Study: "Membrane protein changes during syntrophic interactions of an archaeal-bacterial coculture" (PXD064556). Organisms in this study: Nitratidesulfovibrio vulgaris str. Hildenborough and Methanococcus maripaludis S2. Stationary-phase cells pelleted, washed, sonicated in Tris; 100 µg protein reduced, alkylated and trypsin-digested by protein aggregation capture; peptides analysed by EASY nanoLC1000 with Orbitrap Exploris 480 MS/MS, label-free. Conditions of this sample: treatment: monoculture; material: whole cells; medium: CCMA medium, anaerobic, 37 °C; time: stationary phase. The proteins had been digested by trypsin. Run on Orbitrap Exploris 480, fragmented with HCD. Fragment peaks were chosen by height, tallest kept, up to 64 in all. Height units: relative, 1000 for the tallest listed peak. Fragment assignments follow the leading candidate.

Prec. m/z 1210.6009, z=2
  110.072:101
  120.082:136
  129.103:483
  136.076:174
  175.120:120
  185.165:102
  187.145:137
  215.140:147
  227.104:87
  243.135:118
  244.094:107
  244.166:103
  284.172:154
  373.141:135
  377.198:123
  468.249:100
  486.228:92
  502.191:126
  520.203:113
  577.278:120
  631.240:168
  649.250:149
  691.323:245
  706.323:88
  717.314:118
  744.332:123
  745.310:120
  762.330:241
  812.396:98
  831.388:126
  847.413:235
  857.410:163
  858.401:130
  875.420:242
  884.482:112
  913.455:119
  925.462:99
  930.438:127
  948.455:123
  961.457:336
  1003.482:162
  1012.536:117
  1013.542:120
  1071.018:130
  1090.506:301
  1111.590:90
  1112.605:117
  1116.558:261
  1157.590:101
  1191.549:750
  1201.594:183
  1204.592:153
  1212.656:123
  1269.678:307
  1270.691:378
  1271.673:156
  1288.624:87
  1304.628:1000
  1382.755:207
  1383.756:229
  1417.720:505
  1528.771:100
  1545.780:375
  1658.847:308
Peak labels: y1 = 175.120 | y3 = 377.198 | y5 = 577.278 | y6 = 691.323 | y8 = 847.413 | y9 = 961.457 | y10 = 1090.506 | y11 = 1191.549 | y12 = 1304.628 | y13 = 1417.720 | y14 = 1545.780 | y15 = 1658.847 | b4 = 520.203 | b5 = 649.250 | b6 = 762.330 | b7 = 875.420 | b8 = 1003.482 | b9 = 1116.558 | y14-NH3 = 1528.771 | b4-H2O = 502.191 | b5-H2O = 631.240 | b6-H2O = 744.332 | b6-NH3 = 745.310 | b7-H2O = 857.410 | b7-NH3 = 858.401 | parent-H2O^2 = 1201.594 | int(LT-CO) = 187.145 | int(LT) = 215.140 | int(EL) = 243.135 | int(NE) = 244.094 | F immonium = 120.082
Peptide call: EFNEELLQILTENGVNAEMAR - 0.99
Modified residues: none
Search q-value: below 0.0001
Protein match: DUF1890 domain-containing protein (MMP0701, Q6LZC8)
Position in protein: 108-128
Measured neutral mass: 2419.187 Da